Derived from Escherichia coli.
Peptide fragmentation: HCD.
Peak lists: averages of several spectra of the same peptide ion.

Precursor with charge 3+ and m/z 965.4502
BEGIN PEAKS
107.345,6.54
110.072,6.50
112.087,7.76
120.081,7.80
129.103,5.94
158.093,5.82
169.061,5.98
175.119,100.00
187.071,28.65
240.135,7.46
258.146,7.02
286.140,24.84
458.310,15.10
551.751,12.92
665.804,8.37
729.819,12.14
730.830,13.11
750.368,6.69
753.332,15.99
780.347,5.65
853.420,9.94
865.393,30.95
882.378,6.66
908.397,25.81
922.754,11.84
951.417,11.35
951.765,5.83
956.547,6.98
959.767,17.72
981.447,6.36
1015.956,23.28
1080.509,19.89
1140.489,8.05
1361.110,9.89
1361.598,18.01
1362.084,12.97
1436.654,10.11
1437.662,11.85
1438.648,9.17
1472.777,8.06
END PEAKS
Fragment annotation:
* 175.119 = y1
* 187.071 = b2
* 286.140 = b3
* 1080.509 = y9
* 959.767 = p-NH3(3+)
* 753.332 = y6
* 1437.662 = y12
* 1438.648 = y12 13C
* 120.081 = immonium F
* 112.087 = immonium R-NH3
* 258.146 = a3
* 882.378 = y7
* 981.447 = y8
* 169.061 = b2-H2O
* 158.093 = y1-NH3
Candidates:
* EGVITVEEGS[Carbamyl]GLENELDVVEGMQFDR	0.90
PTMs: carbamylation on S10
Molecular formula: C121H192N32O48S
Theoretical neutral mass: 2893.3287 Da
Share of listed intensity explained: 48%